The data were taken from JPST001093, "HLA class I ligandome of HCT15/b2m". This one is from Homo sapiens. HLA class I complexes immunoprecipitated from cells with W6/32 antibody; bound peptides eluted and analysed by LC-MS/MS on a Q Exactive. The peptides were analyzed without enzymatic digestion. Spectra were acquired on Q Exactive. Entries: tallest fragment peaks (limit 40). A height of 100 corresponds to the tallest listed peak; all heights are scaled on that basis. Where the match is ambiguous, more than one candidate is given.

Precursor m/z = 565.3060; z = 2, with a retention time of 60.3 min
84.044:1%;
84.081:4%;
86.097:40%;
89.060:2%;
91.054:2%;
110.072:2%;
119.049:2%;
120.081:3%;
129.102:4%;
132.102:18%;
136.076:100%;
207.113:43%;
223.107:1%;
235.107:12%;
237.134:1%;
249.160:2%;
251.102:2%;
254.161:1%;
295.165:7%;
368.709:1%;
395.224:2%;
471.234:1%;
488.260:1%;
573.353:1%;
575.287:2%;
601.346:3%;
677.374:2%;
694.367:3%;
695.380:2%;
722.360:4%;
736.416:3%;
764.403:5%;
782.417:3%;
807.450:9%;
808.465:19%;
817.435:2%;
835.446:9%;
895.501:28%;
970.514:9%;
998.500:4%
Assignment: AYSPRFLYI
Est. probability: 99%
Molecular formula: C56H80N12O13
Calculated monoisotopic mass: 1128.5968 Da
Matched intensity: 89%
Bond coverage: 6 of 8
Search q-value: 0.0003
Protein's organism: Homo sapiens
Marked peaks: 132.102 [y1 +I] | 295.165 [y2 +Y] | 808.465 [y6] | 895.501 [y7 +S] | 235.107 [b2 +AY] | 575.287 [b5 +SPR] | 722.360 [b6 +F] | 835.446 [b7 +L] | 998.500 [b8 +Y] | 817.435 [b7-H2O] | 207.113 [a2] | 694.367 [a6] | 807.450 [a7] | 970.514 [a8] | 223.107 [int(YS-CO)] | 251.102 [int(YS)] | 254.161 [int(PR)] | 488.260 [int(SPRF)] | 677.374 [int(PRFLY)] | 86.097 [immonium L/I] | 120.081 [immonium F] | 136.076 [immonium Y]